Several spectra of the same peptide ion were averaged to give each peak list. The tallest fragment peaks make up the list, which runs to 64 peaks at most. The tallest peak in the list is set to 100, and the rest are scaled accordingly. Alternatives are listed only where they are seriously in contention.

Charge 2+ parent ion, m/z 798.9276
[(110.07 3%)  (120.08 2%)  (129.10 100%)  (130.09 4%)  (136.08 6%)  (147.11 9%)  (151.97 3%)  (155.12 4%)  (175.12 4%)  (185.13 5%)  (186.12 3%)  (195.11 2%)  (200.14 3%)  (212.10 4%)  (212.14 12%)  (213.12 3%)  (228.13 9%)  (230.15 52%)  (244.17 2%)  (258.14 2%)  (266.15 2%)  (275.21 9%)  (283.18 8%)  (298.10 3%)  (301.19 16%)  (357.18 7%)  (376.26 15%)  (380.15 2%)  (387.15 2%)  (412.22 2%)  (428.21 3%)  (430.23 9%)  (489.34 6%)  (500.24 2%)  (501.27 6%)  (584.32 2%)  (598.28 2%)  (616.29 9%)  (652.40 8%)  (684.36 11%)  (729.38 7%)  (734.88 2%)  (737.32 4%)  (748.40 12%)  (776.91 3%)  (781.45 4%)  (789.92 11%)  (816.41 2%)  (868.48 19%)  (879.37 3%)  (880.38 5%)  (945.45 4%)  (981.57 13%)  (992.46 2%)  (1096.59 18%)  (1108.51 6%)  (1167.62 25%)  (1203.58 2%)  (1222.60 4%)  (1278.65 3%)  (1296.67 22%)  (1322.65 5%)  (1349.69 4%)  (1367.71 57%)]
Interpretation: TKAEADISEYITKK
Chance of being right: 0.99
Modifications: none
Calculated monoisotopic mass: 1595.8407 Da
Explained intensity: 84%
Cleavages seen: 13 of 13
Taxon: Escherichia coli
Order taken from the database: none
Identified fragments:
147.11,y1
275.21,y2
376.26,y3
489.34,y4
652.40,y5
781.45,y6
868.48,y7
1096.59,y9
1167.62,y10
584.32,y10^2+
1296.67,y11
1367.71,y12
684.36,y12^2+
748.40,y13^2+
230.15,b2
301.19,b3
430.23,b4
501.27,b5
616.29,b6
729.38,b7
816.41,b8
945.45,b9
1108.51,b10
1322.65,b12
129.10,y1-H2O
130.09,y1-NH3
1278.65,y11-H2O
1349.69,y12-H2O
212.14,b2-H2O
213.12,b2-NH3
283.18,b3-H2O
412.22,b4-H2O
598.28,b6-H2O
1203.58,b11-H2O
789.92,parent-H2O^2+
200.14,internal KA
380.15,internal SEY
387.15,internal AEAD
136.08,imm. Y

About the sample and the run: The sample was sourced from Escherichia coli. Fragmentation: HCD.